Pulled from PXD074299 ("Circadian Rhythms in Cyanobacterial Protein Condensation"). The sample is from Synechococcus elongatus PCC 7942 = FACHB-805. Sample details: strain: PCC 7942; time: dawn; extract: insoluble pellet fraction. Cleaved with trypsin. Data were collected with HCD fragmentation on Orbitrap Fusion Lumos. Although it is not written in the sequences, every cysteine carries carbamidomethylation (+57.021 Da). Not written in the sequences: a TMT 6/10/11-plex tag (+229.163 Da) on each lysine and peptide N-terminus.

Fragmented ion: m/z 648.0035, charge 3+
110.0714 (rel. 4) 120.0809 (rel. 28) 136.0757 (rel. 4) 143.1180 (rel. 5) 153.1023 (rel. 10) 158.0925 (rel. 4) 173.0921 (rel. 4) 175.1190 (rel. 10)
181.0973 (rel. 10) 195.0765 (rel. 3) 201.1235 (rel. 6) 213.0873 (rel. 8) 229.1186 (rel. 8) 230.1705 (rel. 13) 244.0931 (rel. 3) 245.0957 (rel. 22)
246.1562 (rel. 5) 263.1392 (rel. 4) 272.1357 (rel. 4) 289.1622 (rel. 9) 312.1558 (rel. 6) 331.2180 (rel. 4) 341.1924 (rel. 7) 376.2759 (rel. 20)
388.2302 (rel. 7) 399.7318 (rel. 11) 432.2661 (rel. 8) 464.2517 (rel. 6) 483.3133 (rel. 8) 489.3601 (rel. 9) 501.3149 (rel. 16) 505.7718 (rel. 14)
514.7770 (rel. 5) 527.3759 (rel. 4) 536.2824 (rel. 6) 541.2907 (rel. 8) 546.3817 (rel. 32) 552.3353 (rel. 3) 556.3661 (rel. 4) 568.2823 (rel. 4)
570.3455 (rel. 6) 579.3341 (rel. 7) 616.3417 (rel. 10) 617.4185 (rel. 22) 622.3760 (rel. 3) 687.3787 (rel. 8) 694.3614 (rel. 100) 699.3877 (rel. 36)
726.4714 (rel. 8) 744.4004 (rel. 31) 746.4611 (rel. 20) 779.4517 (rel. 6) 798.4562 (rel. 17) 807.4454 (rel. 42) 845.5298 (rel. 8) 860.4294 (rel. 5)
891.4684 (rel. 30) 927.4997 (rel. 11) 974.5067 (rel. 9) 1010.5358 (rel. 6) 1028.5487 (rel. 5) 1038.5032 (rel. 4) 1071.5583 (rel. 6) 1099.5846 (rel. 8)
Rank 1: TTFDLPM[+15.9949]FGADLVGGR (99%)
Elemental formula: C84[13C]4H137N20[15N]O26S
Monoisotopic mass: 1940.9869 Da
Error: +0.9 ppm
Cleavages seen: 14 of 15
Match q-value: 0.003
Observed mass: 1940.989 Da
Stretches of unproven order: none
Fragment matches: 120.0809 = immonium F, 158.0925 = y1-NH3, 175.1190 = y1, 201.1235 = internal DL-CO, 229.1186 = internal DL, 230.1705 = tag ion, 244.0931 = internal GAD, 245.0957 = internal PM[+15.9949], 272.1357 = y3-NH3, 289.1622 = y3, 331.2180 = b1, 388.2302 = y4, 432.2661 = b2, 501.3149 = y5, 536.2824 = y11-CH4SO++, 568.2823 = y11++, 579.3341 = b3, 616.3417 = y6, 687.3787 = y7, 694.3614 = b4, 744.4004 = y8, 779.4517 = a5, 807.4454 = b5, 891.4684 = y9, 974.5067 = y10-CH4SO, 1038.5032 = y10, 1071.5583 = y11-CH4SO
Likely co-fragmented peptide: GPVSEVETAVEAGLK, charge 3, m/z 648.71; its peaks: 376.2759 = y1, 483.3133 = b3, 489.3601 = y2, 546.3817 = y3, 570.3455 = b4, 617.4185 = y4, 699.3877 = b5, 746.4611 = y5, 798.4562 = b6, 845.5298 = y6, 927.4997 = b7, 1028.5487 = b8, 1099.5846 = b9